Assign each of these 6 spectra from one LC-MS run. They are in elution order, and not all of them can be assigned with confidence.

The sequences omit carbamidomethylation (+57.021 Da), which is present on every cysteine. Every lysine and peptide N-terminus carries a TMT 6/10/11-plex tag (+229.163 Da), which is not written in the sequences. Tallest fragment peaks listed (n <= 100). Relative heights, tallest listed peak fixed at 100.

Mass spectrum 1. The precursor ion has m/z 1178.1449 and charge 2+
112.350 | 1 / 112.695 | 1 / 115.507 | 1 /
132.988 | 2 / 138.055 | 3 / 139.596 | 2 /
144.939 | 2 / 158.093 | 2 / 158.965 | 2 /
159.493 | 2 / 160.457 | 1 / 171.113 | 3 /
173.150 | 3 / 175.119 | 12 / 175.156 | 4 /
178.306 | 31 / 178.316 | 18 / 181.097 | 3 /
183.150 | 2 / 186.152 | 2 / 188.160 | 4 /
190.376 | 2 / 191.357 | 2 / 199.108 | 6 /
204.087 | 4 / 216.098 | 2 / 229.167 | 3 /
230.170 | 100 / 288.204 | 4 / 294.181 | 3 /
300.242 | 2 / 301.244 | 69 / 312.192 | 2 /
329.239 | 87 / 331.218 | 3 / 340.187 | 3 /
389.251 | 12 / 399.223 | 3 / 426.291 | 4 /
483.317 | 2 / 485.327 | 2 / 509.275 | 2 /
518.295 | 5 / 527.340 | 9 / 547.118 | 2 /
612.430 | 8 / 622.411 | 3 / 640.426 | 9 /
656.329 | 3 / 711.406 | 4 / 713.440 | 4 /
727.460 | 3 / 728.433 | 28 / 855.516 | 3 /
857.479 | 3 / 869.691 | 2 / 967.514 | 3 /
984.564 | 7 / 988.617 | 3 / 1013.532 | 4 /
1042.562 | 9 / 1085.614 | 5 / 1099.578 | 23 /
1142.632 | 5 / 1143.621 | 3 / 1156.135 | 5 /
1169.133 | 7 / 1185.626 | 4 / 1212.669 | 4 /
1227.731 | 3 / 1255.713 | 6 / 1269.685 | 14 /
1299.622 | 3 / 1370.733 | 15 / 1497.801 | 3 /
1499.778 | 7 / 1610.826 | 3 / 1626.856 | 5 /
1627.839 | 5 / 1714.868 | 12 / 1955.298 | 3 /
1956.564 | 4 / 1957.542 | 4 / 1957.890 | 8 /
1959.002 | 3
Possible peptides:
1) VPTISQETGIGGQEPIETLR isolated at M+1 0.99
Mods: only the fixed ones | Matched intensity: 77% | Residues whose order the peaks leave open: G12-Q13, P15-I16
Peak identities: y1 = 175.119 | y2 = 288.204 | y3 = 389.251 | y4 = 518.295 | y6 = 728.433 | y7 = 857.479 | y9 = 1042.562 | y10 = 1099.578 | y11 = 1212.669 | y12 = 1269.685 | y13 = 1370.733 | y14 = 1499.778 | y15 = 1627.839 | y16 = 1714.868 | y19++ = 1013.532 | b1 = 329.239 | b2 = 426.291 | b3 = 527.340 | b4 = 640.426 | b5 = 727.460 | b6 = 855.516 | b7 = 984.564 | b8 = 1085.614 | b9 = 1142.632 | b10 = 1255.713 | b13 = 1497.801 | b14 = 1626.856 | y1-NH3 = 158.093 | y6-NH3 = 711.406 | y15-NH3 = 1610.826 | b4-H2O = 622.411 | a1 = 301.244 | a4 = 612.430 | parent-NH3++ = 1169.133 | internal-GI = 171.113 | internal-PT-H2O = 181.097 | internal-PT = 199.108 | internal-SQ = 216.098 | internal-PTI-H2O = 294.181 | internal-PTI = 312.192 | internal-EPI = 340.187 | internal-PTIS = 399.223 | internal-PTISQE = 656.329 | cleaved tag = 230.170

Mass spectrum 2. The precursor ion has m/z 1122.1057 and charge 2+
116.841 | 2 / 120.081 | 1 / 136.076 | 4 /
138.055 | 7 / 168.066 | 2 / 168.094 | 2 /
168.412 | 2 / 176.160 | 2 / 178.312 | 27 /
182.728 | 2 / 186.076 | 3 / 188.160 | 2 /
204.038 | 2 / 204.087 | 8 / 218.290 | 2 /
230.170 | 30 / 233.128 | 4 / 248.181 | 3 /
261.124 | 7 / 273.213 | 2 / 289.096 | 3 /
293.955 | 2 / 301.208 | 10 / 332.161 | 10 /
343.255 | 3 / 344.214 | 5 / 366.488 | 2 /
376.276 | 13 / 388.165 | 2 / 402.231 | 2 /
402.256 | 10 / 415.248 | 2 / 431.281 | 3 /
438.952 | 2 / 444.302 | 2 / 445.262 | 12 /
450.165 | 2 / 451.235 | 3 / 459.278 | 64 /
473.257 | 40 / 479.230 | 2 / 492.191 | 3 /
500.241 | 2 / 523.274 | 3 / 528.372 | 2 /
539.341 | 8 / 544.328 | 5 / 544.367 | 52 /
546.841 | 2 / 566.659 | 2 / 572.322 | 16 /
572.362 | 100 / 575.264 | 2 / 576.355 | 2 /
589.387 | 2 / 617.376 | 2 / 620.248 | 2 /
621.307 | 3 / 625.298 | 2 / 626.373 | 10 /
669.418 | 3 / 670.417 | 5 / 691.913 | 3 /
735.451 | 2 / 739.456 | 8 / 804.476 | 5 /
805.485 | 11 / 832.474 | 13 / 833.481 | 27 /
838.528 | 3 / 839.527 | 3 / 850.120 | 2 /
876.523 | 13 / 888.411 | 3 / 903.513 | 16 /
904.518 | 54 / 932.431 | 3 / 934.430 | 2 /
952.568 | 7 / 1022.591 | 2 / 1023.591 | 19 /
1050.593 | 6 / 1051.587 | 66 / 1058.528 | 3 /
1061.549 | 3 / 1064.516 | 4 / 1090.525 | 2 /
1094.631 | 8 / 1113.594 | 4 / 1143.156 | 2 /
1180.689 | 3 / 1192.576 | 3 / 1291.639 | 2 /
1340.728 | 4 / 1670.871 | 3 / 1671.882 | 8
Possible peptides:
1) NEVPYACQVNVLSYK isolated at M+1 0.75
2) NEVPYACQ(+0.98)VNVLSYK 0.25
Either deamidation, or the instrument picked a heavier isotope.
Peak identities, taking the likeliest candidate: y1 = 376.276 | y2 = 539.341 | y3 = 626.373 | y4 = 739.456 | y5 = 838.528 | y6 = 952.568 | y12 = 1670.871 | b1 = 344.214 | b2 = 473.257 | b3 = 572.322 | a2 = 445.262 | a3 = 544.328 | immonium Y = 136.076 | cleaved tag = 230.170 | y5 13C = 839.527 | y12 13C = 1671.882

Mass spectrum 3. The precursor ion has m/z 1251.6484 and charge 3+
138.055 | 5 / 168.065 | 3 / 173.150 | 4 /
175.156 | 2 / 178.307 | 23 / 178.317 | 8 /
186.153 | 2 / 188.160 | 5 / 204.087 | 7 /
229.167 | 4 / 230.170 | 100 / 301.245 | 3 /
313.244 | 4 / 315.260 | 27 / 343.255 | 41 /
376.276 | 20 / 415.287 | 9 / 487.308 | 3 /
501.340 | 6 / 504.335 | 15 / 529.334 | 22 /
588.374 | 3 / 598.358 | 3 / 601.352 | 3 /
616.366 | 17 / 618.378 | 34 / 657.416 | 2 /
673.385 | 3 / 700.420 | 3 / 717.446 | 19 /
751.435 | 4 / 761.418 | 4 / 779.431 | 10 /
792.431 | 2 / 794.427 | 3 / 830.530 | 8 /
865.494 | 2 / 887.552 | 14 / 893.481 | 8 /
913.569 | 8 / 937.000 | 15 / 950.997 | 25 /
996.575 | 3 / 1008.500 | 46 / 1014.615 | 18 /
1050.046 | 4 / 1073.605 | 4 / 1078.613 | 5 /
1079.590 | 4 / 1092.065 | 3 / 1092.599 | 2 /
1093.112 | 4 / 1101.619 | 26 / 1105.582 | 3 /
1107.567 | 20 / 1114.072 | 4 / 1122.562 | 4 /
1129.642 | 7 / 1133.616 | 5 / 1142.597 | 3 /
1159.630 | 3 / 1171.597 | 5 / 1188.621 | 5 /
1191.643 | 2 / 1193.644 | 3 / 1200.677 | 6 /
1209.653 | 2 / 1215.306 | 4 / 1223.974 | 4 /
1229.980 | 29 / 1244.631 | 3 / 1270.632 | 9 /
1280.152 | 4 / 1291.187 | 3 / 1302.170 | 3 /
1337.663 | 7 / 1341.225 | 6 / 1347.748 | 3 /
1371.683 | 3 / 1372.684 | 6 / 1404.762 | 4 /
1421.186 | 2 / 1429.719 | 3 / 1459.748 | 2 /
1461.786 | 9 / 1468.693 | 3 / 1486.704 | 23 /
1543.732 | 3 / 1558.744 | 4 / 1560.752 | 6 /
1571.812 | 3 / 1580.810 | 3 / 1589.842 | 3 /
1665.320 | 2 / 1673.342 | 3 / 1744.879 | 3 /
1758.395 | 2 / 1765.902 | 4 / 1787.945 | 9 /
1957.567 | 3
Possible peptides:
1) IWSYNDVYTDGKPTQGGFADTM(+15.99)IVNQK isolated at M+1 0.99
Mods: oxidation on M22 | Matched intensity: 75% | Organism: Arabidopsis thaliana | Residues whose order the peaks leave open: P13-T14, G17-F18, T21-M22
Peak identities: y1 = 376.276 | y2 = 504.335 | y3 = 618.378 | y4 = 717.446 | y5 = 830.530 | y7 = 1078.613 | y8 = 1193.644 | y17++ = 1133.616 | b1 = 343.255 | b2 = 529.334 | b3 = 616.366 | b4 = 779.431 | b5 = 893.481 | b6 = 1008.500 | b7 = 1107.567 | b8 = 1270.632 | b9 = 1371.683 | b10 = 1486.704 | b11 = 1543.732 | b12++ = 950.997 | b14++ = 1050.046 | b15++ = 1114.072 | b16++ = 1142.597 | b18++ = 1244.631 | b19++ = 1280.152 | b20++ = 1337.663 | y2-NH3 = 487.308 | y3-NH3 = 601.352 | y4-NH3 = 700.420 | y6-CH4SO = 913.569 | y7-CH4SO = 1014.615 | y8-CH4SO = 1129.642 | y9-CH4SO = 1200.677 | y10-CH4SO = 1347.748 | y11-CH4SO = 1404.762 | y12-CH4SO = 1461.786 | y13-CH4SO = 1589.842 | y15-CH4SO = 1787.945 | y17-CH4SO++ = 1101.619 | b3-H2O = 598.358 | b4-H2O = 761.418 | b10-H2O = 1468.693 | a1 = 315.260 | a2 = 501.340 | a3 = 588.374 | a4 = 751.435 | parent-CH4SO+++ = 1229.980 | internal-GK = 415.287 | cleaved tag = 230.170 | b9 13C = 1372.684

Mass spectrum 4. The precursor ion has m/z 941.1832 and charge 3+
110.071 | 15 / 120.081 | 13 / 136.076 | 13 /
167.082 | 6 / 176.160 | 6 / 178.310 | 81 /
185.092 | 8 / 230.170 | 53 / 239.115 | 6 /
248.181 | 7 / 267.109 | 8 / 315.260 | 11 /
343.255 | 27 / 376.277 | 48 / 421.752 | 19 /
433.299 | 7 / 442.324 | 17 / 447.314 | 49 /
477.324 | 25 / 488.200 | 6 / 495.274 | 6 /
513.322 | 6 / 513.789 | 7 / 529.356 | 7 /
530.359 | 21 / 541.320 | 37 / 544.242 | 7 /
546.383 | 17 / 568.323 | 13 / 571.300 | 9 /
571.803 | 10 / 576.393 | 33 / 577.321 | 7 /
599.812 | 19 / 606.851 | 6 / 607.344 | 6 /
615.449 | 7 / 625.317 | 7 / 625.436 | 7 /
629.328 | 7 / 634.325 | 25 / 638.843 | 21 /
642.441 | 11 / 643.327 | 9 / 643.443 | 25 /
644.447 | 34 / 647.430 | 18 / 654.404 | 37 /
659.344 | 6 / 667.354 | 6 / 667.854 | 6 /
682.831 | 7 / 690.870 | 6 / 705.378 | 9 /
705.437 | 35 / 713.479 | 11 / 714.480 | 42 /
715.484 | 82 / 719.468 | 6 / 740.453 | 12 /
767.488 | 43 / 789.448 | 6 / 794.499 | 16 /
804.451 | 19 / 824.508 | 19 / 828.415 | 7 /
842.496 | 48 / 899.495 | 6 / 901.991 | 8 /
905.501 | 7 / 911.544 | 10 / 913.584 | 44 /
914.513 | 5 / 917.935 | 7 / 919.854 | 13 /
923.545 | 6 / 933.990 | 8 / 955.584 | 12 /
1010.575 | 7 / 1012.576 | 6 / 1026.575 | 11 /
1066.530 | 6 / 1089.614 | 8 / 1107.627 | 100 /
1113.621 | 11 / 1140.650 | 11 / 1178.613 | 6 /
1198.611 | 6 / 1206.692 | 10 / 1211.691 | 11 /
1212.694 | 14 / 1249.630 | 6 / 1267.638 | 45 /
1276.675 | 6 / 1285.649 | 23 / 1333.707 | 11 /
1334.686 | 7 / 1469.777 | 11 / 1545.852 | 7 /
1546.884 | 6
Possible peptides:
1) ISM(+15.99)AGVTTGNVGYLANAIHEVTK isolated at M+1 0.85
2) ISM(+15.99)AGVTTGNVGYLAN(+0.98)AIHEVTK 0.15
Either deamidation, or the instrument picked a heavier isotope.
Mods: oxidation on M3 | Matched intensity: 28% | Residues whose order the peaks leave open: S2-M3, A4-G5, T8-V11, Y13-L14, N16-A17
Peak identities, taking the likeliest candidate: y1 = 376.277 | y2 = 477.324 | y3 = 576.393 | y4 = 705.437 | y5 = 842.496 | y5++ = 421.752 | y6 = 955.584 | y8 = 1140.650 | y9 = 1211.691 | b1 = 343.255 | b3 = 577.321 | b5 = 705.378 | b6 = 804.451 | b7 = 905.501 | b11 = 1276.675 | b12 = 1333.707 | y15-NH3++ = 899.495 | y20-H2O++ = 1113.621 | b3-CH4SO = 513.322 | b6-CH4SO = 740.453 | b14-CH4SO = 1545.852 | a1 = 315.260 | immonium H = 110.071 | immonium Y = 136.076 | cleaved tag = 230.170 | y9 13C = 1212.694

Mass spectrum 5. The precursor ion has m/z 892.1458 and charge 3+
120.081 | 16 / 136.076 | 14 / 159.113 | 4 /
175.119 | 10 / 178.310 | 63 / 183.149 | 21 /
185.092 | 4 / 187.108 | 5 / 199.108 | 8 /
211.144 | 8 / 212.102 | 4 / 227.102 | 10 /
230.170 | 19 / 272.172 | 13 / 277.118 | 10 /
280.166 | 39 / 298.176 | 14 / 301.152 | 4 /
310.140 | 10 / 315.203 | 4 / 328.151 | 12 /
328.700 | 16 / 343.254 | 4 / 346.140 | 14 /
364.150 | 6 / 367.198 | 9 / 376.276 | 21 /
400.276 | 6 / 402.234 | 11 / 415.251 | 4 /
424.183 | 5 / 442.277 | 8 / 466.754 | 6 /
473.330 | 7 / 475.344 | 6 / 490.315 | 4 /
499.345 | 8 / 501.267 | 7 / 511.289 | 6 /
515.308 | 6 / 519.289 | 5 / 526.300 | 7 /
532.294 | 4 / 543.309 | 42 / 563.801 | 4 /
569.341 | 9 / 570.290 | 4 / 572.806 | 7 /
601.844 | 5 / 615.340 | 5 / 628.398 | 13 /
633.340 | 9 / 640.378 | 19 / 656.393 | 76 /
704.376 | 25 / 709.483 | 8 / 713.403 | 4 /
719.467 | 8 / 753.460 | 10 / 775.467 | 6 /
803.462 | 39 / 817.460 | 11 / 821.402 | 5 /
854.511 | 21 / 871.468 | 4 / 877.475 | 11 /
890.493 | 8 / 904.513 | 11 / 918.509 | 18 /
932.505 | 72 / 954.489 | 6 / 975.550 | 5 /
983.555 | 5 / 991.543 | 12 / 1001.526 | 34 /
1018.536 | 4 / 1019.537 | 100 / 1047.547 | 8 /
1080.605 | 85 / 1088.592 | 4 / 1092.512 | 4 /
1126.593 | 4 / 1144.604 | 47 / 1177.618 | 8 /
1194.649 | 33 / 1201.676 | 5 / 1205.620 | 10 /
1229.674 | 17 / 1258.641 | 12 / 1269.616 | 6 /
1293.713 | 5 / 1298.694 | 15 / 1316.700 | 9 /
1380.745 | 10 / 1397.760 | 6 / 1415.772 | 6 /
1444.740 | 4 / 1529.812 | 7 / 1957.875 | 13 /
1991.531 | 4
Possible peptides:
1) GQQIFESPISVNPETIATM(+15.99)LPR isolated at M+1 0.99
Mods: oxidation on M19 | Matched intensity: 76% | Residues whose order the peaks leave open: G1-Q2, P8-I9, M19-L20
Peak identities: y1 = 175.119 | y2 = 272.172 | y4 = 532.294 | y5 = 633.340 | y6 = 704.376 | y7 = 817.460 | y8 = 918.509 | y9 = 1047.547 | y10 = 1144.604 | y10++ = 572.806 | y11 = 1258.641 | y13 = 1444.740 | y16++ = 871.468 | b2 = 415.251 | b3 = 543.309 | b4 = 656.393 | b5 = 803.462 | b6 = 932.505 | b7 = 1019.537 | b9 = 1229.674 | b10 = 1316.700 | b11 = 1415.772 | b12 = 1529.812 | y5-CH4SO = 569.341 | y6-CH4SO = 640.378 | y7-CH4SO = 753.460 | y8-CH4SO = 854.511 | y9-CH4SO = 983.555 | y10-CH4SO = 1080.605 | y10-H2O = 1126.593 | y10-H2O++ = 563.801 | y11-CH4SO = 1194.649 | y12-CH4SO = 1293.713 | y13-CH4SO = 1380.745 | b7-H2O = 1001.526 | b10-H2O = 1298.694 | b11-H2O = 1397.760 | a4 = 628.398 | a5 = 775.467 | a6 = 904.513 | a7 = 991.543 | a9 = 1201.676 | internal-SV-CO = 159.113 | internal-PI-CO = 183.149 | internal-SP = 185.092 | internal-SV = 187.108 | internal-PE-CO = 199.108 | internal-PI = 211.144 | internal-NP = 212.102 | internal-PE = 227.102 | internal-FE = 277.118 | internal-SPI-H2O = 280.166 | internal-SPI = 298.176 | internal-SVN = 301.152 | internal-PET-H2O = 310.140 | internal-PET = 328.151 | internal-FES-H2O = 346.140 | internal-FES = 364.150 | internal-PISVN = 511.289 | immonium F = 120.081 | cleaved tag = 230.170

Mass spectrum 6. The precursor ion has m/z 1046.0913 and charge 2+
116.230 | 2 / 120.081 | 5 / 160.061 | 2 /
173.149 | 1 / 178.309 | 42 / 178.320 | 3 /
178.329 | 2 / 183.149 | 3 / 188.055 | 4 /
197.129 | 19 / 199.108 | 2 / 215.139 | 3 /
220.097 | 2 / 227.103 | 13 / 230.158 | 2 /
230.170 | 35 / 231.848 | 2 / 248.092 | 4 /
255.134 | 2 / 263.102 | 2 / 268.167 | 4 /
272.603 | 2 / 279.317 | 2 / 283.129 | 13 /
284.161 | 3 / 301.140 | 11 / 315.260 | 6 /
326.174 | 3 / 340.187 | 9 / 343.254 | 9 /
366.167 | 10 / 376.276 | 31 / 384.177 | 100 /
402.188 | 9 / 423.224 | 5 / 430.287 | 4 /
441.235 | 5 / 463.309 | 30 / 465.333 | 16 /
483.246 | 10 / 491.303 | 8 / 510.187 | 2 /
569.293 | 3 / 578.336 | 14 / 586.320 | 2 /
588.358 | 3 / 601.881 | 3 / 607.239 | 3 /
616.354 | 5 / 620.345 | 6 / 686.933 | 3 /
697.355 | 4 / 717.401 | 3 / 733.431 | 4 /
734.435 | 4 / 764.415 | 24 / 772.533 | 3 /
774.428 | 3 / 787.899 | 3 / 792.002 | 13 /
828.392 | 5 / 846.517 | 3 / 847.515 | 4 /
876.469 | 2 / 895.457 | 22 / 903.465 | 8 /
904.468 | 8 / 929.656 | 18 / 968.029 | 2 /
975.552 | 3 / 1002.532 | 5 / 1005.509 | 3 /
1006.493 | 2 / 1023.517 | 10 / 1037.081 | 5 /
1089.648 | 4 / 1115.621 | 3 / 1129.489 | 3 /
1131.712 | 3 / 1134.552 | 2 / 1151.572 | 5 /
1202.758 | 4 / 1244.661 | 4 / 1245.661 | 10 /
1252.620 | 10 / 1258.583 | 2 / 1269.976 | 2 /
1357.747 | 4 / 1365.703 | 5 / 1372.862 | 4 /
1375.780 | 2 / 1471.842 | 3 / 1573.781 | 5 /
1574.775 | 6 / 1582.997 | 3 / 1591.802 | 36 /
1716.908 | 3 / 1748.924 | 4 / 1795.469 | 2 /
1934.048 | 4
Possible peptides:
1) ISGETGEVLELLEDK isolated at M+1 0.90
Mods: only the fixed ones | Matched intensity: 23% | Residues whose order the peaks leave open: G3-E4
Peak identities: y1 = 376.276 | y2 = 491.303 | y3 = 620.345 | y4 = 733.431 | y5 = 846.517 | y6 = 975.552 | b1 = 343.254 | b2 = 430.287 | b4 = 616.354 | b5 = 717.401 | b6 = 774.428 | b7 = 903.465 | b8 = 1002.532 | b9 = 1115.621 | b10 = 1244.661 | b11 = 1357.747 | a1 = 315.260 | a4 = 588.358 | parent-NH3++ = 1037.081 | cleaved tag = 230.170 | y4 13C = 734.435 | y5 13C = 847.515 | b7 13C = 904.468 | b10 13C = 1245.661

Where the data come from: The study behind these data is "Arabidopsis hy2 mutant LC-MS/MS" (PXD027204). The biological source of the sample is Arabidopsis thaliana. Protein cleavage by trypsin. These are HCD spectra acquired on Orbitrap Fusion Lumos.